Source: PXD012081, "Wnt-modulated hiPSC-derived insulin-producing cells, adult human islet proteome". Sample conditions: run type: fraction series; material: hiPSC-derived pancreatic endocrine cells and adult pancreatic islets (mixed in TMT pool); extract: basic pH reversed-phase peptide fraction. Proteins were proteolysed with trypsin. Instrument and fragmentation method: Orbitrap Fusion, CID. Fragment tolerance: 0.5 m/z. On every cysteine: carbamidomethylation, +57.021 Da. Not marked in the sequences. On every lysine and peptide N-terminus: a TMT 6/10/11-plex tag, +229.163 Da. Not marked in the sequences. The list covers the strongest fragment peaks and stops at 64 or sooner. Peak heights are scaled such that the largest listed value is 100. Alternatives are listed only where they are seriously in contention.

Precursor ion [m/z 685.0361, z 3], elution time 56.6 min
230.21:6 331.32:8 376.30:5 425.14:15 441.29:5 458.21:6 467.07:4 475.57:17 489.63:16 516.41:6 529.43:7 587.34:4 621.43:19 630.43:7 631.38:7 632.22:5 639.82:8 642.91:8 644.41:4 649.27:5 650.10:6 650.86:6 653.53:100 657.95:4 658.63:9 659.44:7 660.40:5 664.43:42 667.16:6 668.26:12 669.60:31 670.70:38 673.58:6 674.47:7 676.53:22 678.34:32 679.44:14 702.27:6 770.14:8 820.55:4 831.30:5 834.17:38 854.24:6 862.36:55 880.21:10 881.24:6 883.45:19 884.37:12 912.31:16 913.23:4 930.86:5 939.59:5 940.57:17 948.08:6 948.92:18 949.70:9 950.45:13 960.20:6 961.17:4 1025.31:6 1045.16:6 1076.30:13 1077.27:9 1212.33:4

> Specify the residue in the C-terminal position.
The residue is arginine (R).

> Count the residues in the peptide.
15 residues long.

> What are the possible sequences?
TPTYREPVSDYQVLR (confident, 99%)

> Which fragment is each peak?
mz,ion
425.14,b5^2
587.34,b8^2
678.34,y5
679.44,y5 M+1
770.14,b11^2
831.30,b5-NH3
834.17,b12^2
862.36,y14^2
880.21,y7
881.24,y7 M+1
883.45,b13^2
1076.30,y9
1077.27,y9 M+1

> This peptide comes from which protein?
Transcription initiation factor TFIID subunit 8 (TAF8, Q7Z7C8), residues 162 to 176.

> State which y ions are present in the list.
y5, y7, y9 and y14.

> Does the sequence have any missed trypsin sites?
1; cleavage was missed after R5.